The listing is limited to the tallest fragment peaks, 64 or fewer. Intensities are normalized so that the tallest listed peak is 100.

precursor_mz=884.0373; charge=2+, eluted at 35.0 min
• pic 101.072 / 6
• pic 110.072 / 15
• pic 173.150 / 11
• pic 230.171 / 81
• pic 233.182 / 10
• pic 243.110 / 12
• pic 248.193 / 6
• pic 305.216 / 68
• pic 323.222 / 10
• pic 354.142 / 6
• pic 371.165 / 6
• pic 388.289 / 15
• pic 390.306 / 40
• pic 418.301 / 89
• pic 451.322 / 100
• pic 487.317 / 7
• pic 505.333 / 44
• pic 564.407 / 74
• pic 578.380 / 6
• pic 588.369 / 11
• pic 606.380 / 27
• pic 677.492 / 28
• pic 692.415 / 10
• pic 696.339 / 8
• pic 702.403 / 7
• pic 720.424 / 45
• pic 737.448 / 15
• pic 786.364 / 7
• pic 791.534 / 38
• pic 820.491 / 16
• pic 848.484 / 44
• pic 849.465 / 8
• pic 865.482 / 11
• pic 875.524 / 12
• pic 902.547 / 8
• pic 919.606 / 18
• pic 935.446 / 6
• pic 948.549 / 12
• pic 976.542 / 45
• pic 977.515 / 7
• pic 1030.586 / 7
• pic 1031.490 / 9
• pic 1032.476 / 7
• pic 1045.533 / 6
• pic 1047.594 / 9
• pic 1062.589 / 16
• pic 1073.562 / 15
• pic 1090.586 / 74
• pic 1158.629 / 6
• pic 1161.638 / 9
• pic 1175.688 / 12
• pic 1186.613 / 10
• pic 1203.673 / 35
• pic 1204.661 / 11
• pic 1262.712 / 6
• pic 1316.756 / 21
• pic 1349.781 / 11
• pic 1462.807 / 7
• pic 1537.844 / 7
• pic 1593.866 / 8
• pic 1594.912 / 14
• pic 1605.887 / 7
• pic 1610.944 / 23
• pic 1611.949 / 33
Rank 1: [+304.2071]-LSTNQQNILK[+304.2071] (secure)
Modifications: a TMTpro tag on the N-terminus and a TMTpro tag on K10; Molecular formula: C65[13C]14H137N17[15N]4O23; Calculated mass: 1766.0547 Da; Mass error: +3.0 ppm; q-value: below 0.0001; From protein: Transmembrane protein 33 (Tmem33, Q9CR67); Position in protein: 149-158; Taxon: Mus musculus; Precursor neutral mass: 1766.060 Da; Residues whose order the peaks leave open: none
Peaks accounted for:
y1	451.322
y2	564.407
y3	677.492
y4	791.534
y9	1349.781
b1	418.301
b2	505.333
b3	606.380
b4	720.424
b5	848.484
b6	976.542
b7	1090.586
b8	1203.673
b9	1316.756
b3-18	588.369
b7-17	1073.562
a1	390.306
a5	820.491
a6	948.549
a7	1062.589
parent-17(2+)	875.524
internal NQ	243.110
immonium Q	101.072
whole tag	305.216

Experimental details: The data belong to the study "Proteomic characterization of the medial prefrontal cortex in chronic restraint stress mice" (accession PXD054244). This one is from Mus musculus. Peptides were produced with trypsin as the protease. The mass spectrometer was Orbitrap Fusion Lumos.